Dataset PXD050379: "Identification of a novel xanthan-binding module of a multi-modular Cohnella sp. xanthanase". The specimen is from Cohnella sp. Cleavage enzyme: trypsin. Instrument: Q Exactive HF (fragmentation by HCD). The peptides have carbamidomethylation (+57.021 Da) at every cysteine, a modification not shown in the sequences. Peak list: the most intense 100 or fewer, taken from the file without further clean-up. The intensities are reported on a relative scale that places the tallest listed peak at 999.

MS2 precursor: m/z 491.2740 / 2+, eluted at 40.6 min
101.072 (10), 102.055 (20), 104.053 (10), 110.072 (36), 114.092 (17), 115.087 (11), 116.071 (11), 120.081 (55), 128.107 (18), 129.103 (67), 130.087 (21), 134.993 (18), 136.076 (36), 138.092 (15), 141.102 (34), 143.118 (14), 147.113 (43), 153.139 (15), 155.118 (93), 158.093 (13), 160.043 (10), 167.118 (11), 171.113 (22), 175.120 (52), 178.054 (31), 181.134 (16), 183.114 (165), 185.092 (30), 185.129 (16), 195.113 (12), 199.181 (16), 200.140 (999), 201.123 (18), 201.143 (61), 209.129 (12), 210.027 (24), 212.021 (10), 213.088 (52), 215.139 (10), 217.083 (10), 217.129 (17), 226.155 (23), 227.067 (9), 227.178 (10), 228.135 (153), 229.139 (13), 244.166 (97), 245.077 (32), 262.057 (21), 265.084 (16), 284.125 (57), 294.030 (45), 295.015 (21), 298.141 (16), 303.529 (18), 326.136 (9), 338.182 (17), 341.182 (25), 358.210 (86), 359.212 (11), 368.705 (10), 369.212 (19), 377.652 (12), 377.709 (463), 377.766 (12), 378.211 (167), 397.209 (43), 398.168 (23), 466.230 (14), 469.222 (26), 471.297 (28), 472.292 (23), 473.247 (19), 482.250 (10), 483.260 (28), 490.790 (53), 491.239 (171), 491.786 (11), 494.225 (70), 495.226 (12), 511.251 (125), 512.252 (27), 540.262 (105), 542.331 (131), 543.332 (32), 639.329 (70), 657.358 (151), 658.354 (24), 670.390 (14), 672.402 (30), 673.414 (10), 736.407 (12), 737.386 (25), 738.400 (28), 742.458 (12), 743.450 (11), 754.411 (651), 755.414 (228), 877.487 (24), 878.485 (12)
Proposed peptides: {"NLPDALNPK": "secure"}
Modifications: none | Molecular formula: C43H72N12O14 | Theoretical neutral mass: 980.5291 Da | Mass error: +4.4 ppm | Matched intensity: 69% | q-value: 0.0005 | From protein: Branched-chain-amino-acid aminotransferase (ilvE, A0ABT6TEY2) | Order taken from the database: N1-L2
Fragment ions: y1 at 147.11, y2 at 244.17, y3 at 358.21, y4 at 471.30, y5 at 542.33, y6 at 657.36, y7 at 754.41, y7++ at 377.71, b2 at 228.14, b5 at 511.25, y1-H2O at 129.10, y1-NH3 at 130.09, y2-H2O at 226.16, y3-NH3 at 341.18, y7-H2O at 736.41, y7-NH3 at 737.39, y7-H2O++ at 368.71, b5-NH3 at 494.23, a2 at 200.14, a5 at 483.26, internal-PD-CO at 185.09, internal-AL at 185.13, internal-PD at 213.09, internal-PDA at 284.13, internal-LPDA at 397.21, a2 13C at 201.14, b2 13C at 229.14, y3 13C at 359.21, y7++ 13C at 378.21, b5-NH3 13C at 495.23, b5 13C at 512.25, y5 13C at 543.33, y7 13C at 755.41